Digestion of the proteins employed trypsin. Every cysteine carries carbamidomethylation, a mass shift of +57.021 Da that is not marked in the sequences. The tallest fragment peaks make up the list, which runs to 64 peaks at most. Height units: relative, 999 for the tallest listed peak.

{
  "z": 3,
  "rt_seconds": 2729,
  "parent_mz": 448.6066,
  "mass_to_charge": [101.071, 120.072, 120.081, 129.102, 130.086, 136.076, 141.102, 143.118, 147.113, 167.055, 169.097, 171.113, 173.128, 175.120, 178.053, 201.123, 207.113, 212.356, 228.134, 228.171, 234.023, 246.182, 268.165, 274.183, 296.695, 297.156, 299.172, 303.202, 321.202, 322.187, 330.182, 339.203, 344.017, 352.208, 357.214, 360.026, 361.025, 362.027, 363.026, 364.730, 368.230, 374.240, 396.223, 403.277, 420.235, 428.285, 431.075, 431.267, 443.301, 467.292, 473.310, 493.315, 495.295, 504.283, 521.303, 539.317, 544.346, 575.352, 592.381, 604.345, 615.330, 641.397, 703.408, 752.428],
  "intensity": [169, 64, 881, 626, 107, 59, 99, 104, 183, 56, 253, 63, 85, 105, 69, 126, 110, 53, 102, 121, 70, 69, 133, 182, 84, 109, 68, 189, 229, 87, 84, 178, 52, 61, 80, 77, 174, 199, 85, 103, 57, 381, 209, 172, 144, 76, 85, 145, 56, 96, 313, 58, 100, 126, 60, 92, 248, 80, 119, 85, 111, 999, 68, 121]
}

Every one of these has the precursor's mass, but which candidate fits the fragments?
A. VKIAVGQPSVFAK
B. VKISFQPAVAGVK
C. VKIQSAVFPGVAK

B

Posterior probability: 0.99
Annotation:
y7: 641.397
imm. F: 120.081
y1-H2O: 129.102
y4: 374.240
y5: 473.310
internal-PA: 169.097
y6: 544.346
y7(2+): 321.202
internal-QPAV: 396.223
y3: 303.202
y1: 147.113
internal-PAVA: 339.203
imm. Q: 101.071
internal-PAV: 268.165
internal-IS: 201.123
y8-NH3: 752.428
b2: 228.171
internal-QPA: 297.156
y1-NH3: 130.086
internal-AV-CO: 143.118
internal-VAG: 228.134
internal-PAVAGV: 495.295
internal-PA-CO: 141.102
internal-IS-CO: 173.128
y4-NH3: 357.214
b5: 575.352
b4: 428.285
y2: 246.182
b6: 703.408
internal-AVAG: 299.172
internal-AV: 171.113
b6(2+): 352.208
b10(2+): 521.303